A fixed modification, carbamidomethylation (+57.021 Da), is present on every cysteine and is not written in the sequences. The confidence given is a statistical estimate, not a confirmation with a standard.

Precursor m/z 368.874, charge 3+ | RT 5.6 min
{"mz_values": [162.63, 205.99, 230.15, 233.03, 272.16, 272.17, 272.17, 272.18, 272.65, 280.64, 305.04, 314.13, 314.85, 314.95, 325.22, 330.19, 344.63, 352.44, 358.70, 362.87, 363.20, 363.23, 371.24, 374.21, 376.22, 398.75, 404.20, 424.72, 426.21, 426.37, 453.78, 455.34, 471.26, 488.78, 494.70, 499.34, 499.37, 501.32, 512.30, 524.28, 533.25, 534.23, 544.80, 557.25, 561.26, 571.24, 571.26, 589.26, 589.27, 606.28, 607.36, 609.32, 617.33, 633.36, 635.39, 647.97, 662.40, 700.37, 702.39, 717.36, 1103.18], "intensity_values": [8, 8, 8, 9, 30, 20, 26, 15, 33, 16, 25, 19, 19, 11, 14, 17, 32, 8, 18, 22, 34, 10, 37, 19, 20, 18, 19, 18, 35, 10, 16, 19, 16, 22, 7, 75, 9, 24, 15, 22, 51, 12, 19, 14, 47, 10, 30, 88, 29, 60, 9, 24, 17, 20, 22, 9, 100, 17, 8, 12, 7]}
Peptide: QADKYKVPR
Est. probability: 99%
Modified residues: none; Elemental formula: C49H81N15O14; Calculated mass: 1103.6087 Da; Cleavages seen: 5 of 8; Protein: Elongation factor G (fusA, Q9A3K4); Residues: 122-130; Organism: Caulobacter vibrioides; Precursor neutral mass: 1103.600 Da
Fragment matches: 272.17 = y2 +PR, 371.24 = y3 +V, 499.34 = y4 +K, 662.40 = y5 +Y, 488.78 = y8 2+ +ADK, 606.28 = b5, 589.26 = b5-NH3, 717.36 = b6-NH3, 362.87 = precursor-H2O 3+, 363.20 = precursor-NH3 3+, 325.22 = KVP internal

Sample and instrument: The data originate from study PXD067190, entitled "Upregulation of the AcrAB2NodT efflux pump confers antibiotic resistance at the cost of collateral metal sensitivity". Source organism: Caulobacter vibrioides. Sample details: material: whole cells (total protein fraction). Digestion was done with trypsin. MS used: timsTOF Pro.